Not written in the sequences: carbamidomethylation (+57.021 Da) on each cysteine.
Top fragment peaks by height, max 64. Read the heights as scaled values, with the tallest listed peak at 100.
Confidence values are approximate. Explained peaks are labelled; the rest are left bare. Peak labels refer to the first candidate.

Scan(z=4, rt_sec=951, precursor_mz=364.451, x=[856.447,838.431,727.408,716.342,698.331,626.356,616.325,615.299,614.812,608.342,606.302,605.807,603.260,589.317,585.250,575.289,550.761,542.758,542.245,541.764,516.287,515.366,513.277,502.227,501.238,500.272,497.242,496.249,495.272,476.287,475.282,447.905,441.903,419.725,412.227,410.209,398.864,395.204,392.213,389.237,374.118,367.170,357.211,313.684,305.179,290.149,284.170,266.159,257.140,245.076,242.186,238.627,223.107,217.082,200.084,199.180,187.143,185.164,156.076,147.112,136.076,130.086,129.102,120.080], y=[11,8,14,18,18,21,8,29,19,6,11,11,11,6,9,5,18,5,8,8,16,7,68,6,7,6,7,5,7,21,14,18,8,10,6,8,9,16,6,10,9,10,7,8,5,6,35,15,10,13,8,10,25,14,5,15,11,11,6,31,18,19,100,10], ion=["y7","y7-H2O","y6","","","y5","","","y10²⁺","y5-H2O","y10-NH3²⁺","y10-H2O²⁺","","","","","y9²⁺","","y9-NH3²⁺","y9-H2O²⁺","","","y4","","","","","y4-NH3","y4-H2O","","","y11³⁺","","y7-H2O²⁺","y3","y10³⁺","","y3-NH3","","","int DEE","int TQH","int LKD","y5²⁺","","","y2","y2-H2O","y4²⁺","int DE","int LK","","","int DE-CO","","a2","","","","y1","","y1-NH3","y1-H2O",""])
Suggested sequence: ILKDEETLTQHK (prob. 99%)
PTMs: none
Precursor neutral mass: 1453.775 Da
Order not fixed by the main ion series: D4-E5

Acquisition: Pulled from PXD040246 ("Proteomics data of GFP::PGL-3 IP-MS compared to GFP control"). organism=Caenorhabditis elegans. Sample details: material: embryos; treatment: heat stress (26 °C); extract: GFP-Trap immunoprecipitation. Protein cleavage by trypsin. Recorded with HCD fragmentation (instrument: Orbitrap Exploris 480).